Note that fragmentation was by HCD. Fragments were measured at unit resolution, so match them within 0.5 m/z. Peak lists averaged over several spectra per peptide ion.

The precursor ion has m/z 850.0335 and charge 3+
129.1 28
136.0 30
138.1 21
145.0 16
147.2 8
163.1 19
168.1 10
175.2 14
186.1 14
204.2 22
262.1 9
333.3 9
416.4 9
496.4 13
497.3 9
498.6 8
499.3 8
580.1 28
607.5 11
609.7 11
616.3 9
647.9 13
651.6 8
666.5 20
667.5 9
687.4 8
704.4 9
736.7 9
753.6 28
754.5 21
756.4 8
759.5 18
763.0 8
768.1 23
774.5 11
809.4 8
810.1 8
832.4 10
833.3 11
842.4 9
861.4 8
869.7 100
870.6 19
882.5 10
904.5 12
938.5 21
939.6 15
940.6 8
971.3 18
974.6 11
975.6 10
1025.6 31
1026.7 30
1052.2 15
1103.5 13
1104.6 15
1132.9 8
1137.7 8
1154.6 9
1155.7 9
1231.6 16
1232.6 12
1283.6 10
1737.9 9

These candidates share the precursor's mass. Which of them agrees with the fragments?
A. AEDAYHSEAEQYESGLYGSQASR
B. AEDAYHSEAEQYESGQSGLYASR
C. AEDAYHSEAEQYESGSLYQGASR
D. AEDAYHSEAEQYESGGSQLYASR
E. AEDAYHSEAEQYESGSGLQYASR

Selected: B, AEDAYHSEAEQYESGQSGLYASR. The number of matched b and y ions is 13 for A, 17 for B, 12 for C, 15 for D and 14 for E.

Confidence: almost certain, 99%
Peak labels:
- 1025.6: y10
- 753.6: y7 or b13-H2O(2+)
- 938.5: y9
- 666.5: y6
- 1231.6: b11
- 939.6: y9 isotope
- 175.2: y1
- 1103.5: b10
- 496.4: y4
- 1232.6: b11 isotope
- 607.5: b11-H2O(2+)
- 974.6: b9
- 774.5: b7
- 616.3: b11(2+)
- 1154.6: y11
- 333.3: y3
- 667.5: y6 isotope
- 262.1: y2
- 687.4: b6
- 1137.7: y11-NH3
- 756.4: b7-H2O